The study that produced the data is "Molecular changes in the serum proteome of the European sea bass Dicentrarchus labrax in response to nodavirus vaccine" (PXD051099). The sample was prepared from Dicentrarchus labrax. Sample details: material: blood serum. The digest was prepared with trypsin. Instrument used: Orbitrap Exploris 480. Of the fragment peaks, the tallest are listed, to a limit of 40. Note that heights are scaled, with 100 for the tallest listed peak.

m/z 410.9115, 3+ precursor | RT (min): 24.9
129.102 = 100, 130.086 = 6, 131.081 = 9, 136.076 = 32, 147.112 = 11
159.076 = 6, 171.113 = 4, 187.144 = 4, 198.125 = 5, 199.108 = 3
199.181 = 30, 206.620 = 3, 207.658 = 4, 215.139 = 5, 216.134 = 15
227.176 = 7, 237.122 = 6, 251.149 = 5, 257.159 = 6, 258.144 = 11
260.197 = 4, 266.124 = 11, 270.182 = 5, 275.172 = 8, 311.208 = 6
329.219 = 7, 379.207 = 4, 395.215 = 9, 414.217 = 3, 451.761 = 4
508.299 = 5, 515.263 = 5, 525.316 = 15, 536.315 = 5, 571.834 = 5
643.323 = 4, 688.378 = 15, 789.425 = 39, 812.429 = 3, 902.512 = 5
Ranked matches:
  SKLITYLHQK (0.99)
PTMs: none
Bonds covered: 8 of 9
Measured neutral mass: 1229.713 Da
Ions assigned: 129.102 is y1-H2O, 130.086 is y1-NH3, 136.076 is immonium Y, 147.112 is y1, 187.144 is IT-CO internal, 198.125 is b2-H2O, 199.108 is b2-NH3, 199.181 is LI-CO internal, 206.620 is y3++, 215.139 is IT internal, 216.134 is b2, 227.176 is LI internal, 251.149 is LH internal, 257.159 is y2-H2O, 258.144 is y2-NH3, 266.124 is HQ internal, 275.172 is y2, 311.208 is b3-H2O, 329.219 is b3, 379.207 is LHQ internal, 395.215 is y6++, 451.761 is y7++, 508.299 is y8++, 515.263 is TYLH internal, 525.316 is y4, 688.378 is y5, 789.425 is y6, 902.512 is y7